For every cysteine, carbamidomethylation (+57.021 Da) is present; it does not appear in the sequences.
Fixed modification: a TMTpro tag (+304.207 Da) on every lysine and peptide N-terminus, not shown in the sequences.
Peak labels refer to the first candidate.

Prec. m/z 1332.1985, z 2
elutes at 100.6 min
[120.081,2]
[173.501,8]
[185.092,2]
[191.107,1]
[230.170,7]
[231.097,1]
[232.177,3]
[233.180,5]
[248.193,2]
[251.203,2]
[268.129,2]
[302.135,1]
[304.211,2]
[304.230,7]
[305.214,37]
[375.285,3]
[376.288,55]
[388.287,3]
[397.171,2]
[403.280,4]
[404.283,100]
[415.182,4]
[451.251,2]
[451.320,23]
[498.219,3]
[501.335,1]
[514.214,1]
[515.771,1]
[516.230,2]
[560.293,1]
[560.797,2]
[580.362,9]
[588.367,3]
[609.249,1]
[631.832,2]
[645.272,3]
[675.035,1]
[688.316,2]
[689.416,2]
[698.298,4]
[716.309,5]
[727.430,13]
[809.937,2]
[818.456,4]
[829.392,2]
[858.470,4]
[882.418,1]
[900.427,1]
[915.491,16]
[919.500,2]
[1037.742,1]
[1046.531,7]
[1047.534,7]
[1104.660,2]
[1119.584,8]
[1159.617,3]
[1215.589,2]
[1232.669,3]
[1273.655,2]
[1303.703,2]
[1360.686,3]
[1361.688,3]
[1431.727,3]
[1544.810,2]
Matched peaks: 451.320 [y1 +K] | 580.362 [y2 +E] | 727.430 [y3 +F] | 858.470 [y4 +M] | 915.491 [y5 +G] | 1046.531 [y6 +M] | 1159.617 [y7 +L] | 1273.655 [y8 +N] | 1360.686 [y9 +S] | 1431.727 [y10 +A] | 1544.810 [y11 +L] | 404.283 [b1 +V] | 501.335 [b2 +P] | 588.367 [b3 +S] | 689.416 [b4 +T] | 818.456 [b5 +E] | 919.500 [b6 +T] | 1119.584 [b8 +EA] | 1232.669 [b9 +L] | 1303.703 [b10 +A] | 376.288 [a1] | 185.092 [internal-PS] | 231.097 [internal-TE] | 302.135 [internal-TEA] | 415.182 [internal-PSTE] | 516.230 [internal-PSTET] | 645.272 [internal-PSTETE] | 120.081 [Imm-F] | 305.214 [cleaved tag] | 1047.534 [y6 13C] | 1361.688 [y9 13C]
Likeliest peptide: VPSTETEALASNLMGMFEK
Match probability: 99%
Calculated monoisotopic mass: 2662.3843 Da | Stretches of unproven order: E7-A8

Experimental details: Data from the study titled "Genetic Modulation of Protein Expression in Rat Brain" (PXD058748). Taxonomy: Rattus norvegicus. Digestion was done with trypsin. Instrument and fragmentation method: Orbitrap Fusion, HCD.